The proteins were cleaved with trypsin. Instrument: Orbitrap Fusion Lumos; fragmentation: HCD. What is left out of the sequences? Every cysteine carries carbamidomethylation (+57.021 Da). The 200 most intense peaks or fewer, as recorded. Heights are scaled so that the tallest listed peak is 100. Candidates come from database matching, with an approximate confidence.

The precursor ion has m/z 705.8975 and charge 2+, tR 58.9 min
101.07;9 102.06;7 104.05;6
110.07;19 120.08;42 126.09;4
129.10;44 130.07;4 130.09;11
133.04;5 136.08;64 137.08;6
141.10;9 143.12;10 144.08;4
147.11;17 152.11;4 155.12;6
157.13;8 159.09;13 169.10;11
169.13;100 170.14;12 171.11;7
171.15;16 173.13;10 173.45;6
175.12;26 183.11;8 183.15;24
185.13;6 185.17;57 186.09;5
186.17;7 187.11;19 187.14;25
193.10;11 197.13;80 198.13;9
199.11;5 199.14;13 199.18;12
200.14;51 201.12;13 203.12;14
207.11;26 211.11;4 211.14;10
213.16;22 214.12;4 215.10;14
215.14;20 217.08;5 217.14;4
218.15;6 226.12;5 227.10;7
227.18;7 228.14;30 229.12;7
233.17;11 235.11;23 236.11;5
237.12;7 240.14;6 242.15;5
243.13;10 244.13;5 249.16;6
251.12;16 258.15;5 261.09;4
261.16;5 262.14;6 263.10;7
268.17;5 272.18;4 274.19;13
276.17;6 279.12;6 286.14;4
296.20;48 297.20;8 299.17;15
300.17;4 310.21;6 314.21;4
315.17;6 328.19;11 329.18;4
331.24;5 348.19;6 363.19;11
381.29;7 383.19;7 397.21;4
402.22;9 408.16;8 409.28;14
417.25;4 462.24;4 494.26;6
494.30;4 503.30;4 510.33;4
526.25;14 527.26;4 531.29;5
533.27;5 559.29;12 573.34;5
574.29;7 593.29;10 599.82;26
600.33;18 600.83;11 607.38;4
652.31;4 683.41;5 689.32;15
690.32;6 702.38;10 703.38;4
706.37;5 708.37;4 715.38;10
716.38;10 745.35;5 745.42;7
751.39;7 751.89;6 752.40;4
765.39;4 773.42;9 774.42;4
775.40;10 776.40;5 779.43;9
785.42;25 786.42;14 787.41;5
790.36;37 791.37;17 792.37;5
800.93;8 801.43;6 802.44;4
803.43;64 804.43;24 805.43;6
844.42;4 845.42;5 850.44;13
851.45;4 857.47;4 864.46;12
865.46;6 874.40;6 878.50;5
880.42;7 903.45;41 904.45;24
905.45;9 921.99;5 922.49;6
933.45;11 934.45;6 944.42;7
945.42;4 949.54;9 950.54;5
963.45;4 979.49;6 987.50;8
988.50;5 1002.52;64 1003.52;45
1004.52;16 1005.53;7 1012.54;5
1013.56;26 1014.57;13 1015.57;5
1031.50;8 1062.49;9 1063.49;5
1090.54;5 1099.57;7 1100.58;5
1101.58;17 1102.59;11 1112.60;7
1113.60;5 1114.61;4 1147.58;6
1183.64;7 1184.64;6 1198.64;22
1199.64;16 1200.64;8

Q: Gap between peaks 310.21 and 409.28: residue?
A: With a residue mass of 99.07, valine (V) matches the gap of 99.07.

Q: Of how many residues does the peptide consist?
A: Peptide length = 12 residues.

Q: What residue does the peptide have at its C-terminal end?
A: Lysine, i.e. K.

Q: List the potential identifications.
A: VLPVVITYYTDK (very high)

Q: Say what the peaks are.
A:
129.10: y1-H2O
130.09: y1-NH3
136.08: imm(Y)
137.08: imm(Y) isotope
147.11: y1
185.17: a2
186.17: a2 isotope
213.16: b2
244.13: y2-H2O
262.14: y2
296.20: int. PVV
297.20: int. PVV isotope
310.21: b3
314.21: int. VIT
363.19: y3
381.29: a4
409.28: b4
510.33: int. PVVIT
526.25: y4
527.26: y4 isotope
599.82: y10 2+
600.33: y10 2+ isotope
600.83: y10 2+ 2nd isotope
689.32: y5
690.32: y5 isotope
790.36: y6
791.37: y6 isotope
792.37: y6 2nd isotope
903.45: y7
904.45: y7 isotope
905.45: y7 2nd isotope
1002.52: y8
1003.52: y8 isotope
1004.52: y8 2nd isotope
1005.53: y8 3rd isotope
1101.58: y9
1102.59: y9 isotope
1198.64: y10
1199.64: y10 isotope
1200.64: y10 2nd isotope

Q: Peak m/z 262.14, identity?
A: It is y2 at m/z 262.14: the last 2 residues (DK), charge 1+.

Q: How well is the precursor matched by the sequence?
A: The mass error is -0.1 ppm, as the calculated m/z is 705.8976.

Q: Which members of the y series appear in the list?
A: y1, y2, y3, y4, y5, y6, y7, y8, y9 and y10.

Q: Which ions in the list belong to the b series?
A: b2, b3 and b4.